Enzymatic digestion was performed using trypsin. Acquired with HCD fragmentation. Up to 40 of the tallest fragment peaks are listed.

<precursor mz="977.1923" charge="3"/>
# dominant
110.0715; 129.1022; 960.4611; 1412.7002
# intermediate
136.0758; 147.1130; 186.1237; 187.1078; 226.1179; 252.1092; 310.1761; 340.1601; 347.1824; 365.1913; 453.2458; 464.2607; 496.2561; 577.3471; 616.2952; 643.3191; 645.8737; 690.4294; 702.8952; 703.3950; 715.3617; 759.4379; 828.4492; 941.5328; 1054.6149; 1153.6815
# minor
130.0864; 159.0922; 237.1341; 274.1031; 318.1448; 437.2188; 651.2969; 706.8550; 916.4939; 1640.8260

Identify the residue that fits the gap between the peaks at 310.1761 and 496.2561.
The gap is 186.0800, which matches tryptophan (W), residue mass 186.0793.

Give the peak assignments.
147.1130 (y1); 310.1761 (y2); 496.2561 (y3); 643.3191 (y4); 960.4611 (y7); 1412.7002 (y11); 706.8550 (y11^2+); 187.1078 (b2); 616.2952 (b6); 715.3617 (b7); 828.4492 (b8); 941.5328 (b9); 1054.6149 (b10); 1153.6815 (b11); 577.3471 (b11^2+); 645.8737 (b12^2+); 702.8952 (b13^2+); 759.4379 (b14^2+); 129.1022 (y1-H2O); 130.0864 (y1-NH3); 186.1237 (int GK); 226.1179 (int PQ); 237.1341 (int VH); 252.1092 (int HN); 274.1031 (int SEG); 318.1448 (int PGY); 340.1601 (int PQN); 365.1913 (int HNL); 453.2458 (int NLPQ); 464.2607 (int LVHN); 651.2969 (int PGYFW); 110.0715 (imm. H); 136.0758 (imm. Y); 159.0922 (imm. W); 703.3950 (b13^2+ isotope)

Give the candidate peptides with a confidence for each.
- VSEGKDVLLLVHNLPQNLPGYFWYK (prob. 99%)

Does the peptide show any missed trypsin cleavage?
Cleavage did not occur after K5; the total is 1.

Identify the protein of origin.
Pregnancy-specific beta-1-glycoprotein 9 (PSG9, Q00887), residues 45 to 69.